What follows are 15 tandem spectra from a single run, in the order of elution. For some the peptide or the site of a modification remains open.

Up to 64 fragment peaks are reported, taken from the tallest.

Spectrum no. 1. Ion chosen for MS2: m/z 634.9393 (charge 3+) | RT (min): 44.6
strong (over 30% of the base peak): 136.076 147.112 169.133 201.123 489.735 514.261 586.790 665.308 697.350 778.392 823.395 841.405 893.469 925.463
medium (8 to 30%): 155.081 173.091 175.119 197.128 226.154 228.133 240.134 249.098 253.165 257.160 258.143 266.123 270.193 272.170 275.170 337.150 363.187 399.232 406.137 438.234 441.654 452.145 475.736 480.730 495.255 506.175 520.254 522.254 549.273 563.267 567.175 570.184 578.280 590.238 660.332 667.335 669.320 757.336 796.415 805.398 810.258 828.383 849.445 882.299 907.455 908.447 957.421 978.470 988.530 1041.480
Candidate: LREDENAEPVGTTYQK with an iron(III) ion in place of three protons (+52.911 Da) (unlocalised)
Match confidence: strong, 90%
From protein: Drebrin (Dbn1, Q9QXS6)
Assignments: 136.076 Y immonium | 147.112 y1 | 253.165 b2-17 | 257.160 y2-18 | 258.143 y2-17 | 270.193 b2 | 275.170 y2 | 438.234 y3 | 452.145 b3 | 522.254 y4-17 | 567.175 b4 | 697.350 y6 | 796.415 y7 | 810.258 b6 | 893.469 y8

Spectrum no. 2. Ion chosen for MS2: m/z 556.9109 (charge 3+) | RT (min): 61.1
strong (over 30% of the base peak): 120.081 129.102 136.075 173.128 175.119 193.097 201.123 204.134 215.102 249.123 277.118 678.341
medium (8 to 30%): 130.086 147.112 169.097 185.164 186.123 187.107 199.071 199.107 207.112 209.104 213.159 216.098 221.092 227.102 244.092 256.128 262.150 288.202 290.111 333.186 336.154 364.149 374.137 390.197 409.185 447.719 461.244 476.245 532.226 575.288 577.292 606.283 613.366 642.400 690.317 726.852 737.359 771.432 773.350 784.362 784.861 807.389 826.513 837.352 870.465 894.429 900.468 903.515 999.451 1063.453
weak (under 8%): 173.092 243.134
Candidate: FESLEPEM[+15.9949]N[+0.9840]NQASR
Match confidence: strong, 95%
Calculated mass: 1667.7097 Da | Precursor mass error: +0.7 ppm | From protein: Spectrin beta chain, non-erythrocytic 1 (Sptbn1, Q62261) | Order not fixed by the main ion series: F1-E2, L4-E5, P6-E7
Assignments: 120.081 F immonium | 175.119 y1 | 249.123 a2 | 262.150 y2 | 277.118 b2 | 333.186 y3 | 336.154 a3 | 364.149 b3 | 374.137 int PEM[+15.9949] | 461.244 y4 | 532.226 y9^2 | 575.288 y5 | 606.283 b5 | 690.317 y6 | 773.350 y7-64 | 837.352 y7 | 999.451 y9-64 | 1063.453 y9

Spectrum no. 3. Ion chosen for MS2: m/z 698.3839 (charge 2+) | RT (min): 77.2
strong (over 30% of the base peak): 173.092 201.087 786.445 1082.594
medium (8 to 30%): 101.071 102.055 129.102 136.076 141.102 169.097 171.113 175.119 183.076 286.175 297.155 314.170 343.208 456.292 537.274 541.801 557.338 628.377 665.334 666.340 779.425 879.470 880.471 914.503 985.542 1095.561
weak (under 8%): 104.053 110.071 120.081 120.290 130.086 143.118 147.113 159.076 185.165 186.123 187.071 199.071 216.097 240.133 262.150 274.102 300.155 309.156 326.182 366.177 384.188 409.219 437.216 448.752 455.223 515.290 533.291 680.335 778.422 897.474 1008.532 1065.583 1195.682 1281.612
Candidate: [+42.0106]-SALPAQSAATLPAR
Match confidence: strong, 85%
Calculated mass: 1394.7518 Da | Precursor mass error: +1.1 ppm | From protein: Spectrin beta chain, non-erythrocytic 1 (Sptbn1, Q62261) | Order not fixed by the main ion series: S1-A2, S7-A8, P12-A13
Assignments: 101.071 Q immonium | 102.055 a1 | 141.102 int PA-28 | 159.076 int SA | 169.097 int PA | 173.092 a2 | 175.119 y1 | 183.076 b2-18 | 201.087 b2 | 216.097 int QS | 286.175 a3 | 297.155 int PAQ | 314.170 b3 | 326.182 y3-17 | 343.208 y3 | 384.188 int PAQS | 448.752 y9-18^2 | 455.223 int PAQSA | 456.292 y4 | 533.291 y11-17^2 | 541.801 y11^2 | 557.338 y5 | 628.377 y6 | 786.445 y8 | 897.474 y9-17 | 914.503 y9 | 985.542 y10 | 1082.594 y11 | 1195.682 y12

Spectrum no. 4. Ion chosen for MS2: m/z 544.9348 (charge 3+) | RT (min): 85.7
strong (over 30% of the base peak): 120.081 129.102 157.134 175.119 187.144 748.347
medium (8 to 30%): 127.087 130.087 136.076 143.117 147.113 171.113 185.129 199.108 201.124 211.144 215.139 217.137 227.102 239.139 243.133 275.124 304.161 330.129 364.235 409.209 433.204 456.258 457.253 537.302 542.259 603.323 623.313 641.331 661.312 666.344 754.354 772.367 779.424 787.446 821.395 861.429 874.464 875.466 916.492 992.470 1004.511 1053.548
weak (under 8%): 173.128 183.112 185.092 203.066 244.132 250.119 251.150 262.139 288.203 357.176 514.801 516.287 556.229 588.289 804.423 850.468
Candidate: [+42.0106]-NKQEVMISDLEER
Match confidence: strong, 85%
Calculated mass: 1631.7825 Da | Precursor mass error: +0.1 ppm | From protein: Myosin-10 (Myh10, Q61879) | Order not fixed by the main ion series: N1-E4, D9-L10
Assignments: 175.119 y1 | 304.161 y2 | 357.176 int QEV | 433.204 y3 | 542.259 b4 | 623.313 b5-18 | 641.331 b5 | 661.312 y5 | 748.347 y6 | 754.354 b6-18 | 772.367 b6 | 861.429 y7 | 992.470 y8

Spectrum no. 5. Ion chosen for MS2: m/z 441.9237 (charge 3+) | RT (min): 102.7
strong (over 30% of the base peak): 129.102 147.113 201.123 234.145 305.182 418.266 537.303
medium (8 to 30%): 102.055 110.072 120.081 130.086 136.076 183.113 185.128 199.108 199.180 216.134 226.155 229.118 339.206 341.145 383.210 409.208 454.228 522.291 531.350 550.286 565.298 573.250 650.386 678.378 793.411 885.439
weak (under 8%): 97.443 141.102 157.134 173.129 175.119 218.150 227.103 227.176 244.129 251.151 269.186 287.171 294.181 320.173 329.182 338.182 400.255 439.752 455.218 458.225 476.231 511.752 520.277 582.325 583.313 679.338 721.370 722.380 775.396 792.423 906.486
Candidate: DLKPEN[-17.0265]LLLASK
Match confidence: moderate, 70%
Assignments: 102.055 E immonium | 129.102 y1-18 | 130.086 y1-17 | 147.113 y1 | 157.134 int LA-28 | 185.128 int LA | 199.108 int PE-28 | 199.180 int LL-28 | 201.123 a2 | 216.134 y2-18 | 226.155 int KP | 227.103 int PE | 227.176 int LL | 229.118 b2 | 234.145 y2 | 287.171 y3-18 | 305.182 y3 | 339.206 b3-18 | 400.255 y4-18 | 418.266 y4 | 531.350 y5 | 537.303 b10-17^2 | 550.286 int PEN[-17.0265]LL | 565.298 b5-18 | 583.313 b5 | 775.396 b7-18 | 793.411 b7 | 906.486 b8

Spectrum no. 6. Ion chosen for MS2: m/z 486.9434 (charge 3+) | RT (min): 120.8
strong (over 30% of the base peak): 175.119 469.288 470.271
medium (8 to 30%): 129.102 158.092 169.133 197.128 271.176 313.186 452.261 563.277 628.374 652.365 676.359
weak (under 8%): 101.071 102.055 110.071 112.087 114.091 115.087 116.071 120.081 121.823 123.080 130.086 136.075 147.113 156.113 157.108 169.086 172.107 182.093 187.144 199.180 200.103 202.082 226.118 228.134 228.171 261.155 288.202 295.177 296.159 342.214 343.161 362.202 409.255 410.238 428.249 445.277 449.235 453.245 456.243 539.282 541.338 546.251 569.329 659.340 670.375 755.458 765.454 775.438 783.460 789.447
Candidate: [+42.0106]-KGDILTLLNSTNK
Match confidence: moderate, 70%
Also possible: K[+42.0106]GDILTLLNSTNK (very weak, 10%)
Same sequence; the site is what is uncertain.
Assignments, assuming the first: 129.102 y1-18 | 130.086 y1-17 | 147.113 y1 | 228.134 b2 | 261.155 y2 | 343.161 b3 | 362.202 y3 | 428.249 a4 | 449.235 y4 | 456.243 b4 | 546.251 y5-17 | 563.277 y5 | 569.329 b5 | 652.365 b6-18 | 659.340 y6-17 | 670.375 b6 | 676.359 y6 | 765.454 b7-18 | 783.460 b7 | 789.447 y7

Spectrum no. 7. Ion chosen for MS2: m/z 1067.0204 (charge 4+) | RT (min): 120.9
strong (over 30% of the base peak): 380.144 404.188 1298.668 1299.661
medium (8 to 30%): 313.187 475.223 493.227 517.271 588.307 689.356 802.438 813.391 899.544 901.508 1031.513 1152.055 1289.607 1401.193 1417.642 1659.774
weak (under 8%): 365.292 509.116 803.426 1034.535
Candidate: LC[+57.0215]YVALGFEQEMATAASSSSLEKSYELPDGQVITIGNER via the M+1 peak
Match confidence: weak, 60%
Assignments: 380.144 int SYE | 475.223 y4 | 493.227 int SYEL | 588.307 y5 | 689.356 y6 | 802.438 y7 | 901.508 y8 | 1298.668 y12 | 1299.661 y12+i

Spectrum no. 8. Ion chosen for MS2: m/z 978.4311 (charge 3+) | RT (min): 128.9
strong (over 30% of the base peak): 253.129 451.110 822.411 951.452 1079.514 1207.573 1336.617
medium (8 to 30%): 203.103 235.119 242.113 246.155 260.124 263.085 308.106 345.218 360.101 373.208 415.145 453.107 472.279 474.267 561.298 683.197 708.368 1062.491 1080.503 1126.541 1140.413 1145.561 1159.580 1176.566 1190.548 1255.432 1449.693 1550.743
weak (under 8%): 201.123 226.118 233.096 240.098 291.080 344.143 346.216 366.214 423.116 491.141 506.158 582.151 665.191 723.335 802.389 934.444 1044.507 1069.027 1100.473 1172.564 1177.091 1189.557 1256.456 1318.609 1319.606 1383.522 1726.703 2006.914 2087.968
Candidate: not identified

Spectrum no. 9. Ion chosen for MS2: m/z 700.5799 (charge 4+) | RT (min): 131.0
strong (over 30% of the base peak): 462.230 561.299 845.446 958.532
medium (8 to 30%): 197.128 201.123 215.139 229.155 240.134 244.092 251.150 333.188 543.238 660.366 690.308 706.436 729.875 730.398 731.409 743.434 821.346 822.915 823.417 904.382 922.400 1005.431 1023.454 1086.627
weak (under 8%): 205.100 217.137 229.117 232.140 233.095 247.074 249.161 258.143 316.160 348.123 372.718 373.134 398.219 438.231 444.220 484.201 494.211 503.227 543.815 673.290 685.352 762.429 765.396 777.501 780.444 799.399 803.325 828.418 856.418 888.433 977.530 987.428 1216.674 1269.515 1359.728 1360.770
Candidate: [+43.0058]-KQEDFMTTMDANEEKINAVVETGR
Match confidence: weak, 40%
Assignments: 201.123 int VE-28 | 205.100 int MT-28 | 229.117 int VE | 232.140 y2 | 233.095 int MT | 240.134 int EK-18 | 244.092 int NE | 247.074 int MD | 258.143 int EK | 316.160 y3-17 | 333.188 y3 | 348.123 int TMD | 373.134 int QED | 444.220 y4-18 | 462.230 y4 | 543.815 y10^2 | 561.299 y5 | 660.366 y6 | 673.290 b5-18 | 690.308 b17^3 | 729.875 y13^2 | 731.409 y7 | 765.396 y14^2 | 822.915 y15^2 | 823.417 y15^2+i | 828.418 y8-17 | 845.446 y8 | 888.433 y16^2 | 958.532 y9 | 1086.627 y10

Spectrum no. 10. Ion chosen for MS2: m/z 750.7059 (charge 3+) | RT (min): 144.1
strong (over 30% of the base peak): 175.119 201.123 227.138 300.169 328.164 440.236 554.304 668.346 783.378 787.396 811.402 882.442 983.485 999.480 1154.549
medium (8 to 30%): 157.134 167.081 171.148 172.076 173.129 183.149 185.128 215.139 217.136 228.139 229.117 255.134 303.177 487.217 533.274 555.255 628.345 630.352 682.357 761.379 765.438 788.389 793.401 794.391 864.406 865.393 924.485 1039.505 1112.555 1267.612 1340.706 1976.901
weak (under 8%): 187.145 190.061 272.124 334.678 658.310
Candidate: [+42.0106]-NRLQQELDDLTVDLDHQR
Match confidence: moderate, 70%
Assignments: 173.129 int TV-28 | 175.119 y1 | 187.145 int LT-28 | 201.123 int TV | 215.139 int LT | 229.117 int LD | 303.177 y2 | 334.678 y5^2 | 440.236 y3 | 554.304 b4 | 555.255 y4 | 668.346 y5 | 682.357 b5 | 783.378 y6 | 793.401 b6-18 | 794.391 b6-17 | 811.402 b6 | 882.442 y7 | 924.485 b7 | 983.485 y8 | 1039.505 b8 | 1154.549 b9 | 1267.612 b10

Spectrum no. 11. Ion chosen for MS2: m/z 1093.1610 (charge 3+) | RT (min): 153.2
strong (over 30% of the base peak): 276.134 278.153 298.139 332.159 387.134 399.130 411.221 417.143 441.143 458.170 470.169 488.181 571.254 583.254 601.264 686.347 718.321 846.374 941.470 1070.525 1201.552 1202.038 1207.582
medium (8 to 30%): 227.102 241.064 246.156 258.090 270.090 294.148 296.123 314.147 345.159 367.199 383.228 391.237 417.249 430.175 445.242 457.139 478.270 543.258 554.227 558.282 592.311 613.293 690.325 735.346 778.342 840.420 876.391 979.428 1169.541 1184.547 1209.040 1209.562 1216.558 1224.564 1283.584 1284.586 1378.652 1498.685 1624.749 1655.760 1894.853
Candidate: C[+57.0215]PETLFQPSFLGM[+15.9949]ESC[+57.0215]GIHETTFNSIMK
Match confidence: moderate, 75%
Assignments: 258.090 b2 | 278.153 y2 | 332.159 int PSF | 387.134 b3 | 391.237 y3 | 445.242 int PSFL | 470.169 b4-18 | 478.270 y4 | 488.181 b4 | 583.254 b5-18 | 592.311 y5 | 601.264 b5 | 840.420 y7 | 876.391 b7 | 941.470 y8 | 979.428 y17^2 | 1070.525 y9 | 1169.541 y21-64^2 | 1201.552 y21^2 | 1207.582 y10 | 1624.749 y14

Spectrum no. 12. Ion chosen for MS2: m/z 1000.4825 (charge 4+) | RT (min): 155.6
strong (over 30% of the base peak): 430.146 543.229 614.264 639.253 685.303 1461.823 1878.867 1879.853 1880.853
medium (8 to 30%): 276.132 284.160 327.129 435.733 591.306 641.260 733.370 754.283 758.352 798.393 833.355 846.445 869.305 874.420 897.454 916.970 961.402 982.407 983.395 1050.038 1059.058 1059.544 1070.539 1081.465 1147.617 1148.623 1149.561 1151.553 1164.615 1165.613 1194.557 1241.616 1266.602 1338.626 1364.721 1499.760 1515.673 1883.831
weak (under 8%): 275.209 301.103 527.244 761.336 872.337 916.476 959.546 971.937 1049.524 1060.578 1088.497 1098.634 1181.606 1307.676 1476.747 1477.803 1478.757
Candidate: RIMRPTDVPDQGLLC[+57.0215]DLLWSDPDKDVQGWGENDR via the M+2 peak
Match confidence: weak, 60%
Assignments: 435.733 b7^2 | 591.306 b10^2 | 758.352 y13^2 | 833.355 y7 | 961.402 y8 | 1181.606 b10 | 1241.616 b21^2 | 1338.626 b23-18^2 | 1515.673 y13

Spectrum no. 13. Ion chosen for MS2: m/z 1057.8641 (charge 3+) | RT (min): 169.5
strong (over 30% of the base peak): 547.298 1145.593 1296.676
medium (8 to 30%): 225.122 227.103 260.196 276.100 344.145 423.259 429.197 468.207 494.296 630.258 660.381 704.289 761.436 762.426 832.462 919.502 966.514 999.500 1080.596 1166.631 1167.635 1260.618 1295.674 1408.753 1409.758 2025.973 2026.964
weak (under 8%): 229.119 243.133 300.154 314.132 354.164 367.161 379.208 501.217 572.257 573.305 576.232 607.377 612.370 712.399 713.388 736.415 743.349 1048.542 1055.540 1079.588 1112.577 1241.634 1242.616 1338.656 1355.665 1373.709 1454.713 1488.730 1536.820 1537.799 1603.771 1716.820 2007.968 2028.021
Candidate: [+43.0058]-LSEEELKQLENVLDDLDPESATLPAGFR
Match confidence: strong, 85%
Calculated mass: 3170.5619 Da | Precursor mass error: +2.7 ppm | From protein: Tropomodulin-2 (Tmod2, Q9JKK7) | Order not fixed by the main ion series: L1-E10, N11-V12, P24-A25, G26-R28
Assignments: 225.122 int EL-18 | 227.103 int PE | 229.119 int LD | 243.133 int EL | 314.132 int PES | 344.145 int LDD | 379.208 y3 | 501.217 int EEEL | 547.298 y5 | 573.305 y11^2 | 660.381 y6 | 761.436 y7 | 832.462 y8 | 919.502 y9 | 1048.542 y10 | 1145.593 y11 | 1242.616 b10 | 1260.618 y12 | 1338.656 b11-18 | 1373.709 y13 | 1488.730 y14 | 1603.771 y15 | 1716.820 y16 | 2026.964 b17

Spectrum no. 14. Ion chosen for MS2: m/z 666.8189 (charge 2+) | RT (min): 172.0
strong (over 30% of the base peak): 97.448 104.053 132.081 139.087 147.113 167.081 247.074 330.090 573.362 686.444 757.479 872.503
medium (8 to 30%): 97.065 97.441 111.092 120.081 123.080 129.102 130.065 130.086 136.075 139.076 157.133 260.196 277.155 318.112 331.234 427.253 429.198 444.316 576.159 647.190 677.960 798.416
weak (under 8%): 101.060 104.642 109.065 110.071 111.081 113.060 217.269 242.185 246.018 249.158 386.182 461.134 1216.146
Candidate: C[+39.9949]WMDALELALK
Match confidence: moderate, 75%
Assignments: 104.053 M immonium | 129.102 y1-18 | 130.086 y1-17 | 147.113 y1 | 242.185 y2-18 | 247.074 int MD | 260.196 y2 | 318.112 int MDA | 330.090 b2 | 331.234 y3 | 427.253 int ALEL | 429.198 int DALE | 444.316 y4 | 461.134 b3 | 573.362 y5 | 576.159 b4 | 647.190 b5 | 686.444 y6 | 757.479 y7 | 872.503 y8

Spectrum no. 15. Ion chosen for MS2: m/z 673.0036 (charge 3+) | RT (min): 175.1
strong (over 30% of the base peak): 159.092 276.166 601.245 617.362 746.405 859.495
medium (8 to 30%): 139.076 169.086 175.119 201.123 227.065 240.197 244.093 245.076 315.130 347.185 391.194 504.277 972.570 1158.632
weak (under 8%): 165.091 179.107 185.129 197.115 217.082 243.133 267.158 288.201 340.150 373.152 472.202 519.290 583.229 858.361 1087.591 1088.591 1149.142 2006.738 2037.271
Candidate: LEQDTRAAQEQELESLR via the M+1 peak
Match confidence: strong, 85%
Calculated mass: 2014.9920 Da | From protein: Coiled-coil domain-containing protein 22 (Ccdc22, Q9JIG7) | Order not fixed by the main ion series: L1-E2, Q3-Q11, E14-S15
Assignments: 175.119 y1 | 243.133 b2 | 288.201 y2 | 504.277 y4 | 617.362 y5 | 746.405 y6

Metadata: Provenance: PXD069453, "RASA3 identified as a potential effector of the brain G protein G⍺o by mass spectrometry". The biological material was derived from Mus musculus. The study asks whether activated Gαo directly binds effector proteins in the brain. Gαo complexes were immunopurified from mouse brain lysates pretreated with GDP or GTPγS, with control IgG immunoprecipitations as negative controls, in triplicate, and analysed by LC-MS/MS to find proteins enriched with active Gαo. Protease: trypsin. Run on Q Exactive Plus, fragmented with HCD.